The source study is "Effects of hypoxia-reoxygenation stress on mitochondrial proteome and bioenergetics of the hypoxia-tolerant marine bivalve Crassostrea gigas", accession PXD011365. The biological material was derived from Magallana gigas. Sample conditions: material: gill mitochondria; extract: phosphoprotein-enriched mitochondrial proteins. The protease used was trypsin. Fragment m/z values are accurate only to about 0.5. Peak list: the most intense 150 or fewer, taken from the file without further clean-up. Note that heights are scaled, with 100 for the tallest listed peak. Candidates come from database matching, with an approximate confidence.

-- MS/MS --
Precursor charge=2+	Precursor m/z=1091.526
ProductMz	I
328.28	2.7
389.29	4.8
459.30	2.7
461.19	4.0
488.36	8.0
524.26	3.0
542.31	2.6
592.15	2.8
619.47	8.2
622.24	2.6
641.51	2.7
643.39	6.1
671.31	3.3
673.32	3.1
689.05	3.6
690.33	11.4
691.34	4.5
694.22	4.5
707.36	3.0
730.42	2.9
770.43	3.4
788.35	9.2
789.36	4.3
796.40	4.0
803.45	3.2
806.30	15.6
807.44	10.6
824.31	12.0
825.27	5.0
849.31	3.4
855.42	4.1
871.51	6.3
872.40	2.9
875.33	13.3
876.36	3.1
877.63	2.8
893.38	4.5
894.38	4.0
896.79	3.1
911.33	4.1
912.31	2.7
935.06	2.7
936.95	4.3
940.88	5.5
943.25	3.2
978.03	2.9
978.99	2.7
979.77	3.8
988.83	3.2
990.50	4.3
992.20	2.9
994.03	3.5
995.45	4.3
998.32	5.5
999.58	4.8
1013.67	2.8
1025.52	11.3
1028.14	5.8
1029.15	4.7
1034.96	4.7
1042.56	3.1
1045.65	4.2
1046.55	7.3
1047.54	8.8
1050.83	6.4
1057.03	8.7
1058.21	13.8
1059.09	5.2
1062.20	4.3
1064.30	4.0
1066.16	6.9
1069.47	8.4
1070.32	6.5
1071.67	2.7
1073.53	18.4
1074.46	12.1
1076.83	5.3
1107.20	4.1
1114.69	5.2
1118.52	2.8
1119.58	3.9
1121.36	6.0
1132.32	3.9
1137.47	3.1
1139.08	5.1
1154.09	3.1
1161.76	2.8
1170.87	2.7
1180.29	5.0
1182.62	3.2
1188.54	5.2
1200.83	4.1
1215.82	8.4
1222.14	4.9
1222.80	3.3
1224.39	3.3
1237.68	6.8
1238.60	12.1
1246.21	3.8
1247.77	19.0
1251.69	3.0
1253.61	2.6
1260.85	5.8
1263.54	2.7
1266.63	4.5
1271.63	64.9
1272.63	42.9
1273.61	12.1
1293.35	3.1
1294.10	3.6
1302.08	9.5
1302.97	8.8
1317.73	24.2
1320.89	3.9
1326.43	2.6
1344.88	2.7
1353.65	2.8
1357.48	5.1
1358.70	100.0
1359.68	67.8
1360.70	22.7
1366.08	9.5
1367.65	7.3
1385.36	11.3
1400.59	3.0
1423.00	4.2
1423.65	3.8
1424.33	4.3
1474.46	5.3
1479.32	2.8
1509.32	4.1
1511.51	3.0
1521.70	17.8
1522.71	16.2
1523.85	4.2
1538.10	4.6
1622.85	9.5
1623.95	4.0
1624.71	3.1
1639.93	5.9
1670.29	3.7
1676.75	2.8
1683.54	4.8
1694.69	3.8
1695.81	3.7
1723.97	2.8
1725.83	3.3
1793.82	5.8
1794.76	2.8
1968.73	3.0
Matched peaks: 389.29 (y3 +LEK), 488.36 (y4 +V), 619.47 (y5 +M), 690.33 (y6 +A), 803.45 (y7 +L), 1045.65 (y9 +EL), 1271.63 (y11 +PE), 1358.70 (y12 +S), 1521.70 (y13 +Y), 1622.85 (y14 +T), 824.31 (b7), 911.33 (b8 +S), 1137.47 (b10 +PE), 1694.69 (b15), 1793.82 (b16 +V), 673.32 (y6-NH3), 1253.61 (y11-H2O), 806.30 (b7-H2O), 893.38 (b8-H2O), 1676.75 (b15-H2O), 796.40 (a7), 691.34 (y6+i), 825.27 (b7+i), 912.31 (b8+i), 1272.63 (y11+i), 1359.68 (y12+i), 1522.71 (y13+i), 1623.95 (y14+i), 1695.81 (b15+i), 1794.76 (b16+i)
Ranked matches:
1. VDDETTYSPEELLAMVLEK	very strong
Mods: none; Calculated monoisotopic mass: 2181.0399 Da; Share of listed intensity explained: 40%; Source protein: Hypoxia up-regulated protein 1 (CGI_10027129, K1QBF7)